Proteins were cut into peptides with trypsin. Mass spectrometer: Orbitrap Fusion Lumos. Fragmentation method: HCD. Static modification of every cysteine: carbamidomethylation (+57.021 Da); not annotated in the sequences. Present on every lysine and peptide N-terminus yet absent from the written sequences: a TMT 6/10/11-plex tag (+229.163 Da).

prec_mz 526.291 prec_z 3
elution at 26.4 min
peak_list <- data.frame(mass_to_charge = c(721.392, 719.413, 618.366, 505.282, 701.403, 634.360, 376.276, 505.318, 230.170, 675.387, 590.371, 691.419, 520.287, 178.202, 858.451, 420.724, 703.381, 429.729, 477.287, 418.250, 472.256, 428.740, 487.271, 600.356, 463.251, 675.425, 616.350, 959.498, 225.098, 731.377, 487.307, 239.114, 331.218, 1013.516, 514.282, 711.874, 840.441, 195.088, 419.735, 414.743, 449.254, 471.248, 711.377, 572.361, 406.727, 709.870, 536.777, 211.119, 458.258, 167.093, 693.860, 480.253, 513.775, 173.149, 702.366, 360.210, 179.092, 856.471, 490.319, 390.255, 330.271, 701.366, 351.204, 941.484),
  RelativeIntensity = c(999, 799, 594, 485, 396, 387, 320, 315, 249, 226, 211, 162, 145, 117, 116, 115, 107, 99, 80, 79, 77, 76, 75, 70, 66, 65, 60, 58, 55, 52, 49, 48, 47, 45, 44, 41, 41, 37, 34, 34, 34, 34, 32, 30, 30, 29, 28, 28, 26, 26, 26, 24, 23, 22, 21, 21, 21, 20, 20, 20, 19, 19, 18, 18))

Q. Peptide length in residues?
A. Length: 10 residues.

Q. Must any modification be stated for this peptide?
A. No modification to report.

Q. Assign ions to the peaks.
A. 721.392 is y4, 719.413 is b5, 618.366 is b4, 505.282 is b3, 701.403 is b5-18, 634.360 is y3, 376.276 is y1, 505.318 is y2, 230.170 is tag ion, 590.371 is a4, 691.419 is a5, 520.287 is prec-18^3+, 858.451 is y5, 420.724 is y5-18^2+, 703.381 is y4-18, 429.729 is y5^2+, 477.287 is a3, 418.250 is b2, 472.256 is b7^2+, 428.740 is b6^2+, 487.271 is b3-18, 600.356 is b4-18, 463.251 is b7-18^2+, 616.350 is y3-18, 959.498 is y6, 225.098 is int(HS), 487.307 is y2-18, 239.114 is int(TH), 331.218 is b1, 840.441 is y5-18, 419.735 is b6-18^2+, 471.248 is y6-18^2+, 536.777 is b8^2+, 211.119 is int(TH-28), 480.253 is y6^2+, 856.471 is b6, 390.255 is a2, 941.484 is y6-18

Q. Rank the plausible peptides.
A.
  TSSLTHSEEK (confidence 99%)

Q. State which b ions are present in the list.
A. b1, b2, b3, b4, b5, b6, b7 and b8.